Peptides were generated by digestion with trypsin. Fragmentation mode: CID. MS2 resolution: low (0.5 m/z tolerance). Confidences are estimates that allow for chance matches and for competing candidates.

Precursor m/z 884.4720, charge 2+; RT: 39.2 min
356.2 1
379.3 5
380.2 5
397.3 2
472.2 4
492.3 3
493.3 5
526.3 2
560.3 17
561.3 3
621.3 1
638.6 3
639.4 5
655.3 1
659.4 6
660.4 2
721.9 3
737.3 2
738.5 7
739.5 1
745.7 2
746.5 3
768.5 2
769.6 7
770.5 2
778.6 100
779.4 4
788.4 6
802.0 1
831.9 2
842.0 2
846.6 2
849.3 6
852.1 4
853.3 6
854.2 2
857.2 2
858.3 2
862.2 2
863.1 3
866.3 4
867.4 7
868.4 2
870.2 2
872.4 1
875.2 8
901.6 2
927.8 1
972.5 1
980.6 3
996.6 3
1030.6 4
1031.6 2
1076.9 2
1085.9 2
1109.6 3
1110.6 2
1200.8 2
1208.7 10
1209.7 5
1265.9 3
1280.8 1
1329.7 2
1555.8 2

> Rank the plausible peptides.
#1 IVPEEGIEIEVPSQTK [secure, 99%]

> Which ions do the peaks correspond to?
560.3: y5
561.3: y5 isotope
659.4: y6
660.4: y6 isotope
738.5: b7
739.5: b7 isotope
778.6: y14++
788.4: y7
867.4: b8
868.4: b8 isotope
901.6: y8
980.6: b9
1030.6: y9
1031.6: y9 isotope
1109.6: b10
1110.6: b10 isotope
1200.8: y11
1208.7: b11
1209.7: b11 isotope
1555.8: y14